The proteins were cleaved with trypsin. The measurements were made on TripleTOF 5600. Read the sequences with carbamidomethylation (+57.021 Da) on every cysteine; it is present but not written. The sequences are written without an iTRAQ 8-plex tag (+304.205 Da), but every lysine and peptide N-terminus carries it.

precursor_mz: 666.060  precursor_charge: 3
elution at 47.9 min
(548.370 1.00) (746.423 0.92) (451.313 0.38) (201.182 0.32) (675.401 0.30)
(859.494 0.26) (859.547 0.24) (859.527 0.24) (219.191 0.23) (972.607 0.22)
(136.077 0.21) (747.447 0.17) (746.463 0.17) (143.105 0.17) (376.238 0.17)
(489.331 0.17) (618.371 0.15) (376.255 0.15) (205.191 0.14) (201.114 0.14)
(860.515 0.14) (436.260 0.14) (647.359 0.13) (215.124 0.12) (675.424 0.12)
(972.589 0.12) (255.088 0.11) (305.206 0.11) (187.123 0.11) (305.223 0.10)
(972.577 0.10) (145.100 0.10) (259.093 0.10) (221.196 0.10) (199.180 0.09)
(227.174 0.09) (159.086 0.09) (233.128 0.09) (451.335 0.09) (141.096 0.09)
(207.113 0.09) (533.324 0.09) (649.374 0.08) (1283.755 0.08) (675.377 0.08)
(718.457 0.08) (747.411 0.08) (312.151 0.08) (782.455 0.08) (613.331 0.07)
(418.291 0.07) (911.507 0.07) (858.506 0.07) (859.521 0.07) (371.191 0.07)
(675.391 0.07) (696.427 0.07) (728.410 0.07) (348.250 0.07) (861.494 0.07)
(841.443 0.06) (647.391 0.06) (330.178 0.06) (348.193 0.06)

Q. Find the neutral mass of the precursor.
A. By the relation M = (m/z − 1.00728) × 3, M is 1995.158 Da.

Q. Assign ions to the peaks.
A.
* 451.313 = y1 +K
* 548.370 = y2 +P
* 911.507 = y5 +ESF
* 376.255 = b1 +A
* 489.331 = b2 +L
* 618.371 = b3 +E
* 675.401 = b4 +G
* 746.423 = b5 +A
* 859.521 = b6 +I
* 972.607 = b7 +I
* 728.410 = b5-H2O
* 1283.755 = b10-H2O
* 348.250 = a1
* 371.191 = LEGA internal

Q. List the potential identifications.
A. ALEGAIILESFPK
Confidence: 99%

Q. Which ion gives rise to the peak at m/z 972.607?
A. m/z 972.607 is due to b7, that is, the first 7 residues (ALEGAII), charge 1+.

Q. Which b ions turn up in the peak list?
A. b1, b2, b3, b4, b5, b6 and b7.

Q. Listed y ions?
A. y1, y2 and y5.

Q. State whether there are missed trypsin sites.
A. No missed cleavages.